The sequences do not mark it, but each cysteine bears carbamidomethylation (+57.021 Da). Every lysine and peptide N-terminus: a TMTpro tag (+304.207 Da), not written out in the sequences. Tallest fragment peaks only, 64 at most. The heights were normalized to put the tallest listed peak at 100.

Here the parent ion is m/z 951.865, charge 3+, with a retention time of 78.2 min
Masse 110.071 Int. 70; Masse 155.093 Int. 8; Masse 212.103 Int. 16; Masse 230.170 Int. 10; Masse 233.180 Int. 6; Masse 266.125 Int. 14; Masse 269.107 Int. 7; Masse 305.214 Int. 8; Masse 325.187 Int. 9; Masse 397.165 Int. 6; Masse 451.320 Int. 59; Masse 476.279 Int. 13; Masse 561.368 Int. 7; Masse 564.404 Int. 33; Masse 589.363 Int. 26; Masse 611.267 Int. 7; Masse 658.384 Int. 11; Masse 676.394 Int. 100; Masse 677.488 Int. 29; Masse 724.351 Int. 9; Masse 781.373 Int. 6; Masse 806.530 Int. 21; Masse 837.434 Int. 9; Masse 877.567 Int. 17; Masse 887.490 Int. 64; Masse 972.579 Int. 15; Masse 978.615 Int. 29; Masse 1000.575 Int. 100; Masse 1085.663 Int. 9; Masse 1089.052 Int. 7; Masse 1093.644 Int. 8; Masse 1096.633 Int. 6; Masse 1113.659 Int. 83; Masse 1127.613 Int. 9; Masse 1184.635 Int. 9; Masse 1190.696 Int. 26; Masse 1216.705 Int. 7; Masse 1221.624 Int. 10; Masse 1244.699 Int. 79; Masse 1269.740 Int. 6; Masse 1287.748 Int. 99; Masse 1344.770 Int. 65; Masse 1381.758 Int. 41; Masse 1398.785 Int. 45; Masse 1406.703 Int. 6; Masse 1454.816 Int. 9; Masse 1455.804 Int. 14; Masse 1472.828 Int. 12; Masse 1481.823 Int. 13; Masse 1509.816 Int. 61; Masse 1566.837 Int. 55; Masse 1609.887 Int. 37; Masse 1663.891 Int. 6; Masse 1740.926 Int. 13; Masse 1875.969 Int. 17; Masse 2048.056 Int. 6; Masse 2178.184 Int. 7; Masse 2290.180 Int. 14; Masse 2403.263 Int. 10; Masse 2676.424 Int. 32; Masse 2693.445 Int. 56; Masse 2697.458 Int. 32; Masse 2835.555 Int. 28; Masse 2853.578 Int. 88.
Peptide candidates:
1. GNLSPNLLMHQGPPDTAELIK (99%)
Theoretical neutral mass: 2852.5715 Da
Bond coverage: 18 of 20
Protein match: Alpha-ketoglutarate dehydrogenase subunit 4 (Kgd4, A0A8I6GIV1)
Species: Rattus norvegicus
Neutral mass: 2852.573 Da
Residues whose order the peaks leave open: G1-N2, P5-N6
Ions assigned: 1000.575 is b7 | 676.394 is b4 | 1287.748 is y9 | 2853.578 is precursor | 1113.659 is b8 | 1244.699 is b9 | 110.071 is H immonium | 1344.770 is y10 | 887.490 is b6 | 1509.816 is b11 | 451.320 is y1 | 1566.837 is b12 | 1381.758 is b10 | 1609.887 is y12 | 564.404 is y2 | 978.615 is y6 | 677.488 is y3 | 589.363 is b3 | 1190.696 is y8 | 806.530 is y4 | 877.567 is y5 | 1875.969 is b15 | 212.103 is internal PN | 972.579 is a7 | 2290.180 is b19 | 266.125 is internal HQ | 1455.804 is y11-NH3 | 1481.823 is a11 | 1740.926 is y13 | 476.279 is b2 | 1472.828 is y11 | 658.384 is b4-H2O | 2403.263 is b20 | 1454.816 is y11-H2O | 325.187 is internal PNL | 1085.663 is a8 | 1093.644 is y7 | 305.214 is whole tag | 1089.052 is b18++ | 561.368 is a3 | 269.107 is internal MH | 611.267 is internal PPDTAE | 2178.184 is y17 | 1216.705 is a9 | 1096.633 is b8-NH3 | 397.165 is internal MHQ | 2048.056 is b17 | 1269.740 is y9-H2O | 1663.891 is b13

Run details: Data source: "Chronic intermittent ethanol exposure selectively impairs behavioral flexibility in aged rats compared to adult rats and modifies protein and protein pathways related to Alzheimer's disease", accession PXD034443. Organism of origin: Rattus norvegicus. Recorded for this sample: material: hippocampus; time: aged (70 weeks old at start); tmt mix: ethanol gavage and water gavage rats; fraction: 6. The proteins underwent trypsin digestion. Instrument = Q Exactive HF.